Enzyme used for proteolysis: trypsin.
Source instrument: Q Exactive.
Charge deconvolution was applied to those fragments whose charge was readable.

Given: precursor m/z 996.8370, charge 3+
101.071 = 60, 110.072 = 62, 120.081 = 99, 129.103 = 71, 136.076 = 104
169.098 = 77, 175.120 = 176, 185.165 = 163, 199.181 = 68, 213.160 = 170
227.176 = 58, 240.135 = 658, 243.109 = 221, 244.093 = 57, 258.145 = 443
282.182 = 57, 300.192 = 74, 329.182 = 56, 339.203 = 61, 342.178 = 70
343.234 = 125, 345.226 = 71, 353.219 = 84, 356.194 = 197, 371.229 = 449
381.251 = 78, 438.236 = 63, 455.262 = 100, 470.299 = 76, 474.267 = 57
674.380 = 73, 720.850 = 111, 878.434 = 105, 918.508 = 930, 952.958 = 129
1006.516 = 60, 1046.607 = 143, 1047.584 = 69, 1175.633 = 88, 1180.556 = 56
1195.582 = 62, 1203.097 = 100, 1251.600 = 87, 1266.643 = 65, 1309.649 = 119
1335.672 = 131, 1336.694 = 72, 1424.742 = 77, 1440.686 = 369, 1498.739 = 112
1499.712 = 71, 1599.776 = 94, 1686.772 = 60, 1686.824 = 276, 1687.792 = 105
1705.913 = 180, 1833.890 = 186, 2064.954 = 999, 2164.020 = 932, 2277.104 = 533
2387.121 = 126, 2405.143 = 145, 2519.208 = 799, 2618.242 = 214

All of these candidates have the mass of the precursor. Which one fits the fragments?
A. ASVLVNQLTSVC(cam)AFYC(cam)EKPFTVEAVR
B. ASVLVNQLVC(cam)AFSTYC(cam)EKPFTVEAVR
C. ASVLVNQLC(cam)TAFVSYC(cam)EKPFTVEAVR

B. Match counts for b and y ions: 19 for A, 24 for B and 19 for C.

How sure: 99%
Identified fragments:
101.071 imm(Q)
120.081 imm(F)
136.076 imm(Y)
175.120 y_1
185.165 internal VL-CO
213.160 internal VL
240.135 b_3-H2O
243.109 internal NQ
258.145 b_3
282.182 internal SVL-H2O
300.192 internal SVL
329.182 y_6-NH3 2+
342.178 internal VNQ
343.234 a_4
345.226 y_3
353.219 b_4-H2O
356.194 internal NQL
371.229 b_4
455.262 internal LVNQ
470.299 b_5
474.267 y_4
674.380 y_6
918.508 y_8
952.958 y_16 2+
1046.607 y_9
1175.633 y_10
1203.097 y_20 2+
1251.600 y_21-NH3 2+
1309.649 y_22 2+
1335.672 y_11
1498.739 y_12
1599.776 y_13
1686.824 y_14
1833.890 y_15
2064.954 y_17
2164.020 y_18
2277.104 y_19
2387.121 y_20-H2O
2405.143 y_20
2519.208 y_21
2618.242 y_22